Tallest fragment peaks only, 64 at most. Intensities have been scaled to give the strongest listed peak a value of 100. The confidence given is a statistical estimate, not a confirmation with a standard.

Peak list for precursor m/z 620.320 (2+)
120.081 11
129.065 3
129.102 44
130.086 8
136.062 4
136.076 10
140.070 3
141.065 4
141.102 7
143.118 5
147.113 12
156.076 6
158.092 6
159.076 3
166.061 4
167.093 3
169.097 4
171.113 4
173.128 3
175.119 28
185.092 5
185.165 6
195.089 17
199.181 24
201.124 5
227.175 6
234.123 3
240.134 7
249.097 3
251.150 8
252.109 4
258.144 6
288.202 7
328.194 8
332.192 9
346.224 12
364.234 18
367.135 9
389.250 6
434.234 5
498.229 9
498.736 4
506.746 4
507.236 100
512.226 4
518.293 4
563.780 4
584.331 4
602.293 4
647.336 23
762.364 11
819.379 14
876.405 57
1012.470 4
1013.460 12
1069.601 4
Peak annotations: 175.119 y1 +R, 288.202 y2 +L, 389.250 y3 +T, 518.293 y4 +E, 647.336 y5 +E, 762.364 y6 +N(+0.98), 819.379 y7 +G, 876.405 y8 +G, 1013.460 y9 +H, 507.236 y9(2+), 563.780 y10(2+) +I, 227.175 b2 +LI, 364.234 b3 +H, 158.092 y1-17, 498.229 y9-18(2+), 346.224 b3-18, 199.181 a2, 167.093 internal HG-28, 195.089 internal HG, 251.150 internal IH, 252.109 internal HGG, 367.135 internal HGGN(+0.98)
Candidates, best first:
#1 LIHGGN(+0.98)EETLR (99%)
PTMs: deamidation on N6; Monoisotopic mass: 1238.6255 Da; Share of listed intensity explained: 63%; Cleavages seen: 10 of 10; Protein match: Carnitine O-palmitoyltransferase 2, mitochondrial (Cpt2, P52825); Residues: 306-316; Taxon: Mus musculus

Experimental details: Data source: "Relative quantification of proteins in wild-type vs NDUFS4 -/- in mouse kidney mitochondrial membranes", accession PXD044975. The biological source of the sample is Mus musculus. Recorded for this sample: material: kidney mitochondrial membranes; genotype: wild type; health: healthy; time: age 4-5 weeks. Protease: trypsin. Data were collected with HCD fragmentation on Q Exactive HF.